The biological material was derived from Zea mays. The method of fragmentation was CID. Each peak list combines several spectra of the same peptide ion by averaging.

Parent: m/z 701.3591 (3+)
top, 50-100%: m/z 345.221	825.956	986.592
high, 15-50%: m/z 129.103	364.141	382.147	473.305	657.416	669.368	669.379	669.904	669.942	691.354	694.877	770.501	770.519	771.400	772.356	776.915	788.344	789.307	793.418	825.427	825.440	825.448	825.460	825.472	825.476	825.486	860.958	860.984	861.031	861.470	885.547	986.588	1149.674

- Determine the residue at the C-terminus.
  K = lysine.

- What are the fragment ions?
  y3 = 345.221; y4 = 473.305; y6 = 657.416; y7 = 770.519; y8 = 885.547; y9 = 986.588; y10 = 1149.674; y13++ = 776.915; y14++ = 825.448; y15++ = 860.958; b3 = 382.147; y1-H2O = 129.103; y12-NH3++ = 694.877; b3-H2O = 364.141; y15++ M+1 = 861.470

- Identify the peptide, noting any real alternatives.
  FSM[Oxidation]APFQQYTDLLAKPTK
Confidence in the match: almost certain